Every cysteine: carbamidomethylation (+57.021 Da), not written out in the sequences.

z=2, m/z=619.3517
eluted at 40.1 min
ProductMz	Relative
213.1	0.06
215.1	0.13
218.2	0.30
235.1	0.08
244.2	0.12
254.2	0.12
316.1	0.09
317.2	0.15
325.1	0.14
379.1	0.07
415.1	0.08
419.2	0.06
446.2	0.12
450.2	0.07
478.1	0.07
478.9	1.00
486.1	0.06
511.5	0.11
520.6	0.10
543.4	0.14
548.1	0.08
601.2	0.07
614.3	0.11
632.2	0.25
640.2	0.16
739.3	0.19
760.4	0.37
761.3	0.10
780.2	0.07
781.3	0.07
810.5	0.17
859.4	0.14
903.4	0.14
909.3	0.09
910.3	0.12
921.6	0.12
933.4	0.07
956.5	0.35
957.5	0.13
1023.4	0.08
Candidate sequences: {"[-17.0265]-QAVPVKWEVAK": "very strong, 99%"}
Modified residues: cyclisation to pyroglutamate on the N-terminus | Precursor error: +1.8 ppm | Backbone bonds with an ion: 7 of 10 | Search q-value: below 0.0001 | Source protein: Alkaline phosphatase D (phoD, P42251) | Organism: Bacillus subtilis | Precursor neutral mass: 1236.689 Da
Ions assigned:
218.2,y2
317.2,y3
446.2,y4
632.2,y5
760.4,y6
859.4,y7
956.5,y8
478.9,y8^2
379.1,b4
478.1,b5
921.6,b8
614.3,y5-18
903.4,b8-18
254.2,a3
450.2,a5
761.3,y6 13C
957.5,y8 13C

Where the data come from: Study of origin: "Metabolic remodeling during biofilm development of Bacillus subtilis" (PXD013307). The sample analysed here came from Bacillus subtilis subsp. subtilis NCIB 3610 = ATCC 6051 = DSM 10. Sample conditions: strain: NCIB 3610; material: pellicle biofilm cells; time: 32 h. Enzyme used for proteolysis: trypsin. The peptide ions were fragmented by HCD. Expect fragment mass errors of up to 0.5 m/z.